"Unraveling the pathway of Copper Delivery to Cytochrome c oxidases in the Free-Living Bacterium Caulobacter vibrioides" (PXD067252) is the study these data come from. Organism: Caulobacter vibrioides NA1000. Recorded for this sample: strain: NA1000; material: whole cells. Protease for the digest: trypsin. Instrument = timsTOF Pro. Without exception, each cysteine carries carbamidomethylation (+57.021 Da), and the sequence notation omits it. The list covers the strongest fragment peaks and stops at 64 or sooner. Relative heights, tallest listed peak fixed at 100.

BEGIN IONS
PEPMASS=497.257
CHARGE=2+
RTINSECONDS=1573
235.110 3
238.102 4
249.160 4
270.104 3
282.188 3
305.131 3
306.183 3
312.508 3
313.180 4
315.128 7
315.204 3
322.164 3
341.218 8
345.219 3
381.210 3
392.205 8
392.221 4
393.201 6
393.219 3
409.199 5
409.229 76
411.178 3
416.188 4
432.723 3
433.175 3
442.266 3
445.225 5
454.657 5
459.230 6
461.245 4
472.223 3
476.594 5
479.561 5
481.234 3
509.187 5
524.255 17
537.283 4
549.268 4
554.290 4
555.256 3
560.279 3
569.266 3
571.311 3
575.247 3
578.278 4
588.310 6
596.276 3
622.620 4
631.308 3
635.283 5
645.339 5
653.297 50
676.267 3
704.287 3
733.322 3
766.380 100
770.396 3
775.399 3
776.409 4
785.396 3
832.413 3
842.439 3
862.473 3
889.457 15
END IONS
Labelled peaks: 409.23: y3 +PHR, 524.26: y4 +D, 653.30: y5 +E, 766.38: y6 +L, 341.22: b3 +NLL, 392.21: y3-NH3, 635.28: y5-H2O
Interpretation: NLLEDPHR
Confidence in the match: 95%
Could also be: none found
PTMs: none | Chemical formula: C42H68N14O14 | Calculated monoisotopic mass: 992.5039 Da | Intensity explained: 55% | Cleavages seen: 4 of 7 | Taxon: Caulobacter vibrioides | Precursor neutral mass: 992.499 Da | Cleavage: one end was not made by the enzyme | Order not shown by the fragments: N1-L2, P6-R8